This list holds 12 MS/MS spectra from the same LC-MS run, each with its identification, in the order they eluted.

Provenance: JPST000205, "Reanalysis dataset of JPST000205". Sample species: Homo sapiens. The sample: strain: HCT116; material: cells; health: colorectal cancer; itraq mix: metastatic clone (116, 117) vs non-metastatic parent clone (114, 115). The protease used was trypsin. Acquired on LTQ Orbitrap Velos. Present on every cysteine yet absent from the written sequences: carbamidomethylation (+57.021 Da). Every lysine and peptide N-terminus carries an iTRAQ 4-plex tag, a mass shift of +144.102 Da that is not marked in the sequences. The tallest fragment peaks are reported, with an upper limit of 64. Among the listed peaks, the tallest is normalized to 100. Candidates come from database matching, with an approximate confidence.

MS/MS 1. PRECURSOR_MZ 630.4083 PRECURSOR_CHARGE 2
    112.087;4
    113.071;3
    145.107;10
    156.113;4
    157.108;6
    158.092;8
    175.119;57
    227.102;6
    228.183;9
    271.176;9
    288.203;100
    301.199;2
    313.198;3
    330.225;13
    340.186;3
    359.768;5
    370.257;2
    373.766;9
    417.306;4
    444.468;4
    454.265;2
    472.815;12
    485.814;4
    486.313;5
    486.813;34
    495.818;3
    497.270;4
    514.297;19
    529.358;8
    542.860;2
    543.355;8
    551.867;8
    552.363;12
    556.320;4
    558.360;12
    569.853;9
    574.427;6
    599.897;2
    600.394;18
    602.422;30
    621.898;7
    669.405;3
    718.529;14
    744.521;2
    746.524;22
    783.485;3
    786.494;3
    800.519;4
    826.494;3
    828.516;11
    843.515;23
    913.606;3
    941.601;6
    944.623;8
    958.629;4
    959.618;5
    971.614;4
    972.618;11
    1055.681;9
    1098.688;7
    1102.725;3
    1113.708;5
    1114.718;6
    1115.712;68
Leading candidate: KGKPELR (probable, 95%)
Chemical formula: C48[13C]9H102N15[15N]3O13
Calculated monoisotopic mass: 1258.8087 Da
Mass error: -5.3 ppm
Explained peaks:
y1: 175.12
y2: 288.20
y4: 514.30
y5: 786.49
y6: 843.52
b1: 417.31
b3: 746.52
b5: 972.62
b5(2+): 486.81
b6(2+): 543.36
y1-18: 157.11
y1-17: 158.09
y2-17: 271.18
y4-17: 497.27
y6-17: 826.49
a3: 718.53
a5: 944.62
precursor-17(2+): 621.90
int(PE): 227.10
int(GK): 330.23
int(PEL): 340.19
int(KP): 370.26
int(GKPE): 556.32
imm R-17: 112.09
whole tag: 145.11

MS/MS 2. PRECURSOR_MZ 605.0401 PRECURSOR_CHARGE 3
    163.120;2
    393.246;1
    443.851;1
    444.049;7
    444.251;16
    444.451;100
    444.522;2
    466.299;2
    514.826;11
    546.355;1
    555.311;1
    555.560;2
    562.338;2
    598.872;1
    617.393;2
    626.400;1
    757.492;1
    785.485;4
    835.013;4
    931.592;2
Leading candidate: KEAPAPPKAEAK (probable, 90%)
Chemical formula: C71[13C]12H141N19[15N]4O21
Calculated monoisotopic mass: 1812.0956 Da
Mass error: +1.6 ppm
Explained peaks:
y4: 562.34
y6: 931.59
y6(2+): 466.30
y7(2+): 514.83
y9(2+): 598.87
b2: 546.36
b3: 617.39
b5: 785.49
b5(2+): 393.25
b8(2+): 626.40
a5: 757.49

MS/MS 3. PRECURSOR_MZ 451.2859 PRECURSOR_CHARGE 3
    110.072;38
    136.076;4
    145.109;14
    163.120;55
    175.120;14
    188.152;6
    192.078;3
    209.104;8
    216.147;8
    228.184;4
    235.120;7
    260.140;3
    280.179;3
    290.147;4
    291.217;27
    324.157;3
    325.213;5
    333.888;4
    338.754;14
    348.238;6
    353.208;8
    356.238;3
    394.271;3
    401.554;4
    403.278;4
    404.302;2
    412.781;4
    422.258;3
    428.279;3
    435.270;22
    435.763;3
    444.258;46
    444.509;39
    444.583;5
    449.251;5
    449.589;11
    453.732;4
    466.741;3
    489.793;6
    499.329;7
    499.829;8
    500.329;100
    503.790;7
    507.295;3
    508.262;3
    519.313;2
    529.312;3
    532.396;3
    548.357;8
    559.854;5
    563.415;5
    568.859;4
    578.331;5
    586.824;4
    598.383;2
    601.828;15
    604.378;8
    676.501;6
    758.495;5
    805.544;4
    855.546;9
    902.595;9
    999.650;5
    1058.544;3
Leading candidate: AHPPELKK (confident, 99%)
Chemical formula: C54[13C]9H106N15[15N]3O14
Calculated monoisotopic mass: 1350.8349 Da
Mass error: +0.7 ppm
Explained peaks:
y1: 291.22
y2: 563.42
y3: 676.50
y3(2+): 338.75
y4: 805.54
y4(2+): 403.28
y5: 902.60
y6: 999.65
y6(2+): 500.33
y6(3+): 333.89
y7(2+): 568.86
b1: 216.15
b2: 353.21
y4-18(2+): 394.27
y7-18(2+): 559.85
a1: 188.15
a2: 325.21
int(PPE): 324.16
imm H: 110.07
whole tag: 145.11

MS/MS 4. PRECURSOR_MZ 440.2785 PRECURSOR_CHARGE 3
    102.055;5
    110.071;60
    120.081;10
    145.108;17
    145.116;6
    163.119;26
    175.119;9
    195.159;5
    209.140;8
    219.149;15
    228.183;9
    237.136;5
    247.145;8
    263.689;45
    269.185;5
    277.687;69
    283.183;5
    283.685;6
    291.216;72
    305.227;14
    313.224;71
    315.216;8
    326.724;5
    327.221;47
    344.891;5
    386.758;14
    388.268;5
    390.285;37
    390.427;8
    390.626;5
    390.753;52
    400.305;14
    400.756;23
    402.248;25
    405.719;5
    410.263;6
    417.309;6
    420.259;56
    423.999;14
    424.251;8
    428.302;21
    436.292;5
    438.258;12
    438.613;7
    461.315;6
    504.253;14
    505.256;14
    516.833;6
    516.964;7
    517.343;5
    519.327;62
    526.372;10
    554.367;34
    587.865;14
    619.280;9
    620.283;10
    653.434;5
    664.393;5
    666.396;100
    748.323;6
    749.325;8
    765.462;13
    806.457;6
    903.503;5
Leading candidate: KHVFVEK (confident, 99%)
Chemical formula: C54[13C]9H103N14[15N]3O13
Calculated monoisotopic mass: 1317.8134 Da
Mass error: +0.2 ppm
Explained peaks:
y1: 291.22
y2: 420.26
y3: 519.33
y4: 666.40
y5: 765.46
b1: 417.31
b2: 554.37
b2(2+): 277.69
b3: 653.43
b3(2+): 327.22
b4(2+): 400.76
y2-18: 402.25
a2: 526.37
int(HV-28): 209.14
int(VF-28): 219.15
int(HV): 237.14
int(VF): 247.15
imm E: 102.06
imm H: 110.07
imm F: 120.08

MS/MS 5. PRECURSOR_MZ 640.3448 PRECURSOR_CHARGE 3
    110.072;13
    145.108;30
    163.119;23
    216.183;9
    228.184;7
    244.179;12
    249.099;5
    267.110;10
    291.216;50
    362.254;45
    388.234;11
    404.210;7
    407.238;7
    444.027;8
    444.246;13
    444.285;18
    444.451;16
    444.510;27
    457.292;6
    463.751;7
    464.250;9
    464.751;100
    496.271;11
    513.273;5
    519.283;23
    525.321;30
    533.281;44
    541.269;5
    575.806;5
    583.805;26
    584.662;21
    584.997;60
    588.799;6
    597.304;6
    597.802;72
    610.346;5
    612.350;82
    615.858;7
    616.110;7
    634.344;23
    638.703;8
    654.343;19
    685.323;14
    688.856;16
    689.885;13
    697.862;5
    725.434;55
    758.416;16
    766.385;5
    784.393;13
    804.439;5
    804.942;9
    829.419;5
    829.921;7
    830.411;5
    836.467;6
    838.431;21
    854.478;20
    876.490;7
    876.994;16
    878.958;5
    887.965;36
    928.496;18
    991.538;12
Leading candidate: VCHKDHEISYAK (confident, 99%)
Chemical formula: C76[13C]9H135N22[15N]3O23S
Calculated monoisotopic mass: 1918.0096 Da
Mass error: +1.5 ppm
Explained peaks:
y1: 291.22
y2: 362.25
y3: 525.32
y4: 612.35
y5: 725.43
y6: 854.48
y7: 991.54
y7(2+): 496.27
y9(2+): 689.89
y10(2+): 758.42
y11(2+): 838.43
b1: 244.18
b2: 404.21
b3: 541.27
b4(2+): 407.24
b5: 928.50
b5(2+): 464.75
b6(2+): 533.28
b7(2+): 597.80
b8(2+): 654.34
b9(2+): 697.86
y6-18: 836.47
y11-18(2+): 829.42
y11-17(2+): 829.92
b7-18(2+): 588.80
b9-18(2+): 688.86
a1: 216.18
a3: 513.27
precursor-18(3+): 634.34
int(HE-18): 249.10
int(HE): 267.11
int(KD): 388.23
int(CHKD): 685.32
imm H: 110.07
whole tag: 145.11

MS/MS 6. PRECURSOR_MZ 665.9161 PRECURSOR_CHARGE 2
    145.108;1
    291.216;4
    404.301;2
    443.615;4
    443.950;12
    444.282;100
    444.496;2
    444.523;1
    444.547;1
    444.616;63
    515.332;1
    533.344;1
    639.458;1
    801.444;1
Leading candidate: KLHMELK (probable, 90%)
Chemical formula: C52[13C]9H107N14[15N]3O13S
Calculated monoisotopic mass: 1329.8168 Da
Mass error: +0.6 ppm
Explained peaks:
y1: 291.22
y2: 404.30
y3: 533.34
y5: 801.44
y3-18: 515.33
a3: 639.46
whole tag: 145.11

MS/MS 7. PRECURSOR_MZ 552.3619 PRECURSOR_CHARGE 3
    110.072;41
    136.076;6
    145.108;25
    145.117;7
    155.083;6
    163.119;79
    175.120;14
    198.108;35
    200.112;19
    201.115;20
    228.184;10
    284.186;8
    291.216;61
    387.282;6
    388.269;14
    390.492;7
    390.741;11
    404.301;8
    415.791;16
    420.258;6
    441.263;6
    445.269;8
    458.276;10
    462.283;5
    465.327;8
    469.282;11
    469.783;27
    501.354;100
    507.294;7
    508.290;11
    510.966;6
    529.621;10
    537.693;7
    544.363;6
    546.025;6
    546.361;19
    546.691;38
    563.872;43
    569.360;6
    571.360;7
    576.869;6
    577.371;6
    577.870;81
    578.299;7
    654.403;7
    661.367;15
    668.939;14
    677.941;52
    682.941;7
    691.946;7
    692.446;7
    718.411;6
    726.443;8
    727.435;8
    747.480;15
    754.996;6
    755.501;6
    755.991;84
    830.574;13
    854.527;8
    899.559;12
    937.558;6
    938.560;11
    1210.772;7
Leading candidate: RPGIGTVGKPIK (confident, 99%)
Chemical formula: C67[13C]9H135N20[15N]3O17
Calculated monoisotopic mass: 1654.0619 Da
Mass error: +1.2 ppm
Explained peaks:
y1: 291.22
y2: 404.30
y3: 501.35
y4(2+): 387.28
y5: 830.57
y5(2+): 415.79
y6(2+): 465.33
y8(2+): 544.36
y11(2+): 677.94
b6: 726.44
b9(2+): 577.87
b11(2+): 682.94
y11-18(2+): 668.94
b9-17(2+): 569.36
precursor-18(3+): 546.36
precursor-17(3+): 546.69

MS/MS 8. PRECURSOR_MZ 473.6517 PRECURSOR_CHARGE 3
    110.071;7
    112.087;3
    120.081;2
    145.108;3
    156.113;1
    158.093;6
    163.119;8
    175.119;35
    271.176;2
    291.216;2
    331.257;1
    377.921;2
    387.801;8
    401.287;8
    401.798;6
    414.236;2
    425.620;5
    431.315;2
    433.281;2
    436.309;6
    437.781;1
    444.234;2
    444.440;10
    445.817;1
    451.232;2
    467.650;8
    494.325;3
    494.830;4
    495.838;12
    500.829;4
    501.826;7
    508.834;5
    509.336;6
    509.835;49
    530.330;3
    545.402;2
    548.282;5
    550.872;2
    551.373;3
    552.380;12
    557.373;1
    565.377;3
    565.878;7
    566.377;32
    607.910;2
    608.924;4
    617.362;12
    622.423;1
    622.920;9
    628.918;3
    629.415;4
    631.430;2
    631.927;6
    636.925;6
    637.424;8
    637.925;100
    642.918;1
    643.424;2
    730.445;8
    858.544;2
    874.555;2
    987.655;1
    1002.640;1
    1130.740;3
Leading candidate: KKLSELLR (confident, 99%)
Chemical formula: C56[13C]9H119N16[15N]3O15
Calculated monoisotopic mass: 1417.9346 Da
Mass error: -0.9 ppm
Explained peaks:
y1: 175.12
y3: 401.29
y4: 530.33
y5: 617.36
y6: 730.45
y7: 1002.64
y7(2+): 501.83
b3(2+): 401.80
b5(2+): 509.84
b6(2+): 566.38
b7(2+): 622.92
y1-17: 158.09
y2-17: 271.18
b4-18(2+): 436.31
b5-18(2+): 500.83
b6-18(2+): 557.37
precursor-18(3+): 467.65
imm R-17: 112.09
whole tag: 145.11

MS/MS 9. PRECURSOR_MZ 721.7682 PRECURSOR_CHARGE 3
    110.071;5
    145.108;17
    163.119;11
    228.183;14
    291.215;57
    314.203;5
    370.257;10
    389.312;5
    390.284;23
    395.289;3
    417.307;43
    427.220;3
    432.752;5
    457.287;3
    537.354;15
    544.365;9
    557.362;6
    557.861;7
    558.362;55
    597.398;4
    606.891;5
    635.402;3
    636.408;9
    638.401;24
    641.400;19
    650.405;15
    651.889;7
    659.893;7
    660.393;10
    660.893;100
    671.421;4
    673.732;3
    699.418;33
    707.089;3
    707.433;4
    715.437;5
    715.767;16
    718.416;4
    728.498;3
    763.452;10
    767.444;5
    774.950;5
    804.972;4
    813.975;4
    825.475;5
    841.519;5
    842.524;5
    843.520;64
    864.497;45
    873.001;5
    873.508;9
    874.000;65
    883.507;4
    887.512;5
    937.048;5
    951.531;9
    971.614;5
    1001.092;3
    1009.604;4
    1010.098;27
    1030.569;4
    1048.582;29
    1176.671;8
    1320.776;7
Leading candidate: KPTLDKPSPETFVK (confident, 99%)
Chemical formula: C89[13C]12H167N21[15N]4O26
Calculated monoisotopic mass: 2162.2798 Da
Mass error: +1.4 ppm
Explained peaks:
y1: 291.22
y2: 390.28
y3: 537.35
y4: 638.40
y5: 767.44
y6: 864.50
y6(2+): 432.75
y7: 951.53
y8: 1048.58
y9: 1320.78
y9(2+): 660.89
y11(2+): 774.95
y12(2+): 825.48
y13(2+): 874.00
b1: 417.31
b4: 728.50
b5: 843.52
b6(2+): 558.36
b7(2+): 606.89
b8(2+): 650.41
b10(2+): 763.45
b11(2+): 813.98
b12(2+): 887.51
b13(2+): 937.05
y8-18: 1030.57
y9-18(2+): 651.89
b3-18: 597.40
b8-18(2+): 641.40
b11-18(2+): 804.97
a1: 389.31
precursor-18(3+): 715.77
int(KP): 370.26
int(PTLD): 427.22
int(KPS): 457.29
int(PTLDK): 699.42
whole tag: 145.11

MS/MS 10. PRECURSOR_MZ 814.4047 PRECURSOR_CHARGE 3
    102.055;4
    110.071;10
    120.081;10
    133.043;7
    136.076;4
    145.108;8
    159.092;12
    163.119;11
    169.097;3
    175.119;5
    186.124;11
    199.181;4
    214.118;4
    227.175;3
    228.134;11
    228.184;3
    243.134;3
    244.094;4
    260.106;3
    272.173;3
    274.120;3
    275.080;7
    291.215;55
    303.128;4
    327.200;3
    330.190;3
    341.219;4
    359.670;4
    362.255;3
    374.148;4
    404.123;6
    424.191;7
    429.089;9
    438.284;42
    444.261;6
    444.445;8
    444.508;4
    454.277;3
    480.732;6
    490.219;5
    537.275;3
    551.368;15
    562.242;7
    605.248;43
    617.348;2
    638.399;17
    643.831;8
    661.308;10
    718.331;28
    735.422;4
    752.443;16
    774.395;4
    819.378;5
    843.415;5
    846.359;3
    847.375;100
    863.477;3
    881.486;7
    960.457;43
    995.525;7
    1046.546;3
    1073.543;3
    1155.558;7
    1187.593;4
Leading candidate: GQCDLELINVCNENSLFK (confident, 99%)
Chemical formula: C98[13C]6H169N27[15N]2O34S2
Calculated monoisotopic mass: 2440.1970 Da
Mass error: -1.9 ppm
Explained peaks:
y1: 291.22
y2: 438.28
y3: 551.37
y4: 638.40
y5: 752.44
y6: 881.49
y7: 995.53
y8: 1155.56
b2: 330.19
b3: 490.22
b4: 605.25
b5: 718.33
b6: 847.38
b7: 960.46
b8: 1073.54
b9: 1187.59
y5-17: 735.42
y6-18: 863.48
a6: 819.38
int(NV-28): 186.12
int(LI-28): 199.18
int(NV): 214.12
int(LI): 227.18
int(IN): 228.13
int(LE): 243.13
int(NE): 244.09
int(VC): 260.11
int(CN): 275.08
int(INV): 327.20
int(LIN): 341.22
int(NVC): 374.15
int(QCD): 404.12
imm E: 102.06
imm F: 120.08
imm C(cam): 133.04
whole tag: 145.11

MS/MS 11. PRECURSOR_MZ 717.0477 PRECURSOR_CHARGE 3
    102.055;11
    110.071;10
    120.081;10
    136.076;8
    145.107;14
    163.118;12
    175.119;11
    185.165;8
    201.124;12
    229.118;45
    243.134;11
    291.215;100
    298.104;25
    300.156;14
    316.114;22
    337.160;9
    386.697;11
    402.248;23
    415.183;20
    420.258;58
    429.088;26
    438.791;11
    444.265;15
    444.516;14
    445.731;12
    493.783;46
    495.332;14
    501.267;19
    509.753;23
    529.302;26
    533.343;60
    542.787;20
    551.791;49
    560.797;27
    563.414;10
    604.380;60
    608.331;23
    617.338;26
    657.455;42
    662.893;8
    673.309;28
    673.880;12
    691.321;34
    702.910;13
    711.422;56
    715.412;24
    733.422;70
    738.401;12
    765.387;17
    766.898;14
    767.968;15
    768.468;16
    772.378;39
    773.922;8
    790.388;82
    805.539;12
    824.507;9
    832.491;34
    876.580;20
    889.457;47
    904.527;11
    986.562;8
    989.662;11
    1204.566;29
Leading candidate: GLCESVVEADLVEALEK (confident, 98%)
Chemical formula: C87[13C]6H157N21[15N]2O32S
Calculated monoisotopic mass: 2148.1228 Da
Mass error: -0.7 ppm
Explained peaks:
y1: 291.22
y2: 420.26
y3: 533.34
y4: 604.38
y5: 733.42
y6: 832.49
b5: 691.32
b6: 790.39
b7: 889.46
b10: 1204.57
y2-18: 402.25
y5-18: 715.41
b5-18: 673.31
b6-18: 772.38
int(VE-28): 201.12
int(VE): 229.12
int(LE): 243.13
int(EAD-18): 298.10
int(VEA): 300.16
int(EAD): 316.11
int(VEAD): 415.18
imm E: 102.06

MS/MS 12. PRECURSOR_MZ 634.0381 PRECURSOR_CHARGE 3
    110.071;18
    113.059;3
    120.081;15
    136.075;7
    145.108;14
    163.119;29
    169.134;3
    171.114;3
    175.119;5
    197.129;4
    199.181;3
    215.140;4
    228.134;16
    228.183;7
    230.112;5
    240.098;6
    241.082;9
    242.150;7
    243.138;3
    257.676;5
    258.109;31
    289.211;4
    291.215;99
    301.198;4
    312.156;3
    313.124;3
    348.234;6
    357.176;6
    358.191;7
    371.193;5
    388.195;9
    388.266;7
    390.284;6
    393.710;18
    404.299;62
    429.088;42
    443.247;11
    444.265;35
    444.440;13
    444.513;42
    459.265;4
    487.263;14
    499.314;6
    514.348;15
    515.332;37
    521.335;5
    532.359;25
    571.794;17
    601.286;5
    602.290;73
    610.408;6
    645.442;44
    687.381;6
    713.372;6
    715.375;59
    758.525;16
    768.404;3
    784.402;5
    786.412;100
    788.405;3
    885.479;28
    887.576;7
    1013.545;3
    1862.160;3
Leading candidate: DQVDIAVQELLQLK (confident, 99%)
Chemical formula: C79[13C]6H146N20[15N]2O26
Calculated monoisotopic mass: 1899.0921 Da
Mass error: +0.2 ppm
Explained peaks:
y1: 291.22
y2: 404.30
y3: 532.36
y4: 645.44
y5: 758.53
y6: 887.58
b2: 388.20
b3: 487.26
b4: 602.29
b5: 715.38
b6: 786.41
b7: 885.48
b8: 1013.55
y3-18: 514.35
y3-17: 515.33
y7-18(2+): 499.31
b6-18: 768.40
a3: 459.27
a5: 687.38
int(AV): 171.11
int(QV): 228.13
int(QE-28): 230.11
int(QE-18): 240.10
int(LQ): 242.15
int(QE): 258.11
int(VQE): 357.18
int(QEL): 371.19
whole tag: 145.11